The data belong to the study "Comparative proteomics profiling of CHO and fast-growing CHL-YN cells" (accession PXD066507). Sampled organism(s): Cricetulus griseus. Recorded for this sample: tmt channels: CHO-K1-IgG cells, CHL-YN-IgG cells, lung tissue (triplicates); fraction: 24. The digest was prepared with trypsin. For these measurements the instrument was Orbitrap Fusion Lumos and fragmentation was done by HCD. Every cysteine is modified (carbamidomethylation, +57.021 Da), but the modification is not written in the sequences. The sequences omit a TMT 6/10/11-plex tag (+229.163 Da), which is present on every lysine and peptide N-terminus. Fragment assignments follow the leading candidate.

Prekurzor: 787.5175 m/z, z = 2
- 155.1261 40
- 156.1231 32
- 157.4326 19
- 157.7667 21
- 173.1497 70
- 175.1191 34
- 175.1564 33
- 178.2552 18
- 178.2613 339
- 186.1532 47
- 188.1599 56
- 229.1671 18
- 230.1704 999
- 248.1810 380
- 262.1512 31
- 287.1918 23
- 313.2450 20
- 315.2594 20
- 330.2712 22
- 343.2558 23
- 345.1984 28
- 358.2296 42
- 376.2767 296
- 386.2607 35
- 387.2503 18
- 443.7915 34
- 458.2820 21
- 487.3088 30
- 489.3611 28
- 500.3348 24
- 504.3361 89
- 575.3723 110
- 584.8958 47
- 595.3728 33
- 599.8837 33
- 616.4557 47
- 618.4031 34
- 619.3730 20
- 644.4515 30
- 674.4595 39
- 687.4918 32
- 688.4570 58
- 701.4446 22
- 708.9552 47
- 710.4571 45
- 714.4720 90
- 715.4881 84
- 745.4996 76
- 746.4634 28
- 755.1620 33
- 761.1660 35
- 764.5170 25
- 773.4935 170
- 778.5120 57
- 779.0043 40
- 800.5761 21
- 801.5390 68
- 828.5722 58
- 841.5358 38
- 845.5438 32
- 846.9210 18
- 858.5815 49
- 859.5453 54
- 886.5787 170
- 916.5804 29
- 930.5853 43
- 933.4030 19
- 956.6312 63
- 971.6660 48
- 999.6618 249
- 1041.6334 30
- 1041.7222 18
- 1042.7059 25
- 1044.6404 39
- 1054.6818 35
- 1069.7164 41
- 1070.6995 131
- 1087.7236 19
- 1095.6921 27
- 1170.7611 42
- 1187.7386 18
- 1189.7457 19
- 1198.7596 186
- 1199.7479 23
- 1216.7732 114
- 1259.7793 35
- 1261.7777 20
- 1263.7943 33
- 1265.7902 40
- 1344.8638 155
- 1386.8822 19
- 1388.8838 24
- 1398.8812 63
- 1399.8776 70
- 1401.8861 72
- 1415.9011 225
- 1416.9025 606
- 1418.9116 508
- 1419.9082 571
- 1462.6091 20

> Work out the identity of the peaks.
230.1704 is cleaved tag, 287.1918 is b1, 376.2767 is y1, 443.7915 is b4++, 487.3088 is y2-NH3, 500.3348 is b5++, 504.3361 is y2, 575.3723 is y3, 599.8837 is b7++, 616.4557 is a2, 644.4515 is b2, 688.4570 is y4, 745.4996 is a3, 773.4935 is b3, 778.5120 is precursor-H2O++, 779.0043 is precursor-NH3++, 801.5390 is y5, 858.5815 is a4, 886.5787 is b4, 930.5853 is y6, 971.6660 is a5, 999.6618 is b5, 1042.7059 is a6, 1070.6995 is b6, 1170.7611 is a7, 1198.7596 is b7

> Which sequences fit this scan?
GKELLAQK, high, 99%

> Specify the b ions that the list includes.
b1, b2, b3, b4, b5, b6 and b7.

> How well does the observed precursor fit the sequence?
m/z calculated: 787.5159. Resulting error: +2.1 ppm.